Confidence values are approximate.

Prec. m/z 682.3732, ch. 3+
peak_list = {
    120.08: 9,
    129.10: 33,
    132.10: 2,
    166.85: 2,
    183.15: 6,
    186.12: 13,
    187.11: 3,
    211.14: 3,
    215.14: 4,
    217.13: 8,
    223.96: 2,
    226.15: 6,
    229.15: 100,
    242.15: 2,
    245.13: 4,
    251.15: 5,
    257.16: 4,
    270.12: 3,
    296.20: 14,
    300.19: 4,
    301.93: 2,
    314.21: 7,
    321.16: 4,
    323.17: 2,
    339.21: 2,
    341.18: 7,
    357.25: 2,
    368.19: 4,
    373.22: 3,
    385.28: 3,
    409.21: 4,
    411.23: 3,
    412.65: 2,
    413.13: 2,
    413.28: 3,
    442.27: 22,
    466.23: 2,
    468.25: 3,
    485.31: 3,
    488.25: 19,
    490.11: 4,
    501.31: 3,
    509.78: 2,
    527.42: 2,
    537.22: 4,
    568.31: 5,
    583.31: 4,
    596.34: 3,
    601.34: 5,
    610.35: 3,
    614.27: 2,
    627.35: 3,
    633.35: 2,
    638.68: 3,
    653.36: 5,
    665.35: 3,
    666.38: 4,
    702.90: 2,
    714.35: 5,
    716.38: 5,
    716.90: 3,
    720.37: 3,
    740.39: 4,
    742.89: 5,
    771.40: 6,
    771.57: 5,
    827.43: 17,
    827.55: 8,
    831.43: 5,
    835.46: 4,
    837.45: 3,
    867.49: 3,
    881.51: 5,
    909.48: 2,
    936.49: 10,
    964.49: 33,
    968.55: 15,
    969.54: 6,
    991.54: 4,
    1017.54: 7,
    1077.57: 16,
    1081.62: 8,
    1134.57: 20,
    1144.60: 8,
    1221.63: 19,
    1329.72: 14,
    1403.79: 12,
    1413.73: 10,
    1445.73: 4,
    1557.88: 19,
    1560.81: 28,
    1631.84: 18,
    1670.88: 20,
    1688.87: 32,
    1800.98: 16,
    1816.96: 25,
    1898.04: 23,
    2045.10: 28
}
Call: FPKDPEIHLSGPLEAGKPI
Certainty: 99%
Chemical formula: C95H149N23O27
Theoretical neutral mass: 2044.0993 Da
Error: -0.8 ppm
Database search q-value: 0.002
Precursor neutral mass: 2044.098 Da
Interpreted peaks:
ion	m/z
immonium F	120.08
y1	132.10
internal GK	186.12
y2-H2O	211.14
a2	217.13
internal PK	226.15
y2	229.15
b2	245.13
internal IH	251.15
internal AGK	257.16
internal PKD	341.18
y3	357.25
b3	373.22
y5	485.31
b4	488.25
y6-H2O	596.34
y12-NH3 2+	601.34
y18 3+	633.35
y13 2+	666.38
b6	714.35
b13 2+	716.38
b7	827.43
y9	881.51
a8	936.49
b8	964.49
y10	968.55
b9	1077.57
y11	1081.62
b11	1221.63
y15	1557.88
b14	1560.81
b15	1631.84
b16	1688.87
y17	1800.98
b17	1816.96
y18	1898.04
parent	2045.10

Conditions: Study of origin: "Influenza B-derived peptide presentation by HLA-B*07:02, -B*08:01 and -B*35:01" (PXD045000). This sample is of Homo sapiens origin. Sample details: strain: C1R.B*07:02; material: B-lymphoblastoid cells; genotype: transfected with HLA-B*07:02; treatment: uninfected; extract: HLA class I peptides immunopurified with W6/32 antibody; fraction: pool 4. No protease was added before measurement. The peptides were measured on Q Exactive.